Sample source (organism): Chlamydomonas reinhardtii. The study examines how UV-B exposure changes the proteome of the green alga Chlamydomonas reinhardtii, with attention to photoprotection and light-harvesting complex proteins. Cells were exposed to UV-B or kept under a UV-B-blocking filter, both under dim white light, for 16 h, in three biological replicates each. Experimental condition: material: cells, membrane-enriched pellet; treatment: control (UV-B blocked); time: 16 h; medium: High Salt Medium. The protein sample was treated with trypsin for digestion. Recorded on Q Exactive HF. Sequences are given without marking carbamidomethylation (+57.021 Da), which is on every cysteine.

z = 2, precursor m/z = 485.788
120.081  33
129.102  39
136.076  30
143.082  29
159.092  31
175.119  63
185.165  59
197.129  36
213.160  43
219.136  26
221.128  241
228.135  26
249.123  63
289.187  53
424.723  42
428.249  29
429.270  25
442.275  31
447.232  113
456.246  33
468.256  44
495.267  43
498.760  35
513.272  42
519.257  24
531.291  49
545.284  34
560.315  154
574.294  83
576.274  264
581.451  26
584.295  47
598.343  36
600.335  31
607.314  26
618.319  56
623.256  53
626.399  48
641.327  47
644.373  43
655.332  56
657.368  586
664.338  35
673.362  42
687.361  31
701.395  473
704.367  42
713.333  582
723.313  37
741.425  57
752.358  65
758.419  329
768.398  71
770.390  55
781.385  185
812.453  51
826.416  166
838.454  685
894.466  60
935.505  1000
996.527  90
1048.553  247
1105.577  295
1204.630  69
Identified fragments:
y1: 175.119
y4: 447.232
y5: 560.315
y6: 657.368
y7: 758.419
b2: 213.160
a2: 185.165
Sequence: LVTPLANSR
Reliability: 98%
Not ruled out: nothing close
Mods: none
Elemental formula: C42H75N13O13
Theoretical neutral mass: 969.5607 Da
Cleavages seen: 5 of 8
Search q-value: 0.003
From protein: Bifunctional lysine-specific demethylase and histidyl-hydroxylase (CHLRE_07g356600v5, A0A2K3DLP9)
Position in protein: 473-481
Protein's organism: Chlamydomonas reinhardtii